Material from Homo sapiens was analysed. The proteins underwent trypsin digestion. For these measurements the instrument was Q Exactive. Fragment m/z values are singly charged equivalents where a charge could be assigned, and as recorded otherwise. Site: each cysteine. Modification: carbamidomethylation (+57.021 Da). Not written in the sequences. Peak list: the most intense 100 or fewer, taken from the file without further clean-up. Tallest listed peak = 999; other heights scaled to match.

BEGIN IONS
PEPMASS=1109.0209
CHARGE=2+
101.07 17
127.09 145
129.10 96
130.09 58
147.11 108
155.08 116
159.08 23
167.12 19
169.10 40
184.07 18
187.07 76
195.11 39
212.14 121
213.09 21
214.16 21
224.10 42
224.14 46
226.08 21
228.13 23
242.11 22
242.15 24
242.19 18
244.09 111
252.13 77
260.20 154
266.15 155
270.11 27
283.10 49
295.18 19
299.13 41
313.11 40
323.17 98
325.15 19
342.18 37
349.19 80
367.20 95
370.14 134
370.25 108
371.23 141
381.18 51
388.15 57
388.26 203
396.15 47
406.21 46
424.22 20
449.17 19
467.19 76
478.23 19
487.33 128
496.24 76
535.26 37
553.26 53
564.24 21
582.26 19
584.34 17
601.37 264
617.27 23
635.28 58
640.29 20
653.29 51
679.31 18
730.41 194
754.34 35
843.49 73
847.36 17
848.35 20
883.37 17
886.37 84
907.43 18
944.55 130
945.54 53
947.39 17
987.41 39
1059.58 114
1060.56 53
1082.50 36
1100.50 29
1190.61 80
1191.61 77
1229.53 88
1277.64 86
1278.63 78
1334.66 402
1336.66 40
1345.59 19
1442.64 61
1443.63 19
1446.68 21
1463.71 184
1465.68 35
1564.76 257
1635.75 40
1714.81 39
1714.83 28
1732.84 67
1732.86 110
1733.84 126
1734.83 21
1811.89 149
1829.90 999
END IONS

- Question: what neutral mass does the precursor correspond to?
  Result 2216.027 Da; calc: (m/z − 1.00728) × 2.

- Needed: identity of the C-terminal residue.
  K, that is, lysine.

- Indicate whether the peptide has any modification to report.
  The answer is no.

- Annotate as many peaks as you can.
  147.11 [y1]; 260.20 [y2]; 388.26 [y3]; 487.33 [y4]; 601.37 [y5]; 730.41 [y6]; 843.49 [y7]; 944.55 [y8]; 1059.58 [y9]; 1190.61 [y10]; 1277.64 [y11]; 1334.66 [y12]; 1463.71 [y13]; 1564.76 [y14]; 1732.84 [y16]; 1829.90 [y17]; 187.07 [b2]; 244.09 [b3]; 388.15 [b5]; 582.26 [b7]; 653.29 [b8]; 754.34 [b9]; 129.10 [y1-H2O]; 130.09 [y1-NH3]; 242.19 [y2-H2O]; 370.25 [y3-H2O]; 371.23 [y3-NH3]; 584.34 [y5-NH3]; 1446.68 [y13-NH3]; 1714.83 [y16-H2O]; 1811.89 [y17-H2O]; 226.08 [b3-H2O]; 313.11 [b4-H2O]; 370.14 [b5-H2O]; 467.19 [b6-H2O]; 564.24 [b7-H2O]; 635.28 [b8-H2O]; 159.08 [a2]; 1100.50 [precursor-NH3++]; 127.09 [GP-CO internal]; 155.08 [GP internal]; 167.12 [PP-CO internal]; 169.10 [PA internal]; 195.11 [PP internal]; 214.16 [QL-CO internal]; 224.10 [SGP-H2O internal]; 228.13 [VQ internal]; 242.11 [SGP internal]; 242.15 [QL internal]; 252.13 [GPP internal]; 266.15 [PPA internal]; 299.13 [GSGP internal]; 323.17 [GPPA internal]; 342.18 [NVQ internal]; 367.20 [PPAT internal]; 496.24 [PPATE internal]; 553.26 [PPATEG internal]; 101.07 [immonium Q]; 1733.84 [y16 M+1]; 1734.83 [y16 M+2]

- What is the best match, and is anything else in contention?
  DAGSGPPATEGSMDTLENVQLK
Reliability: confident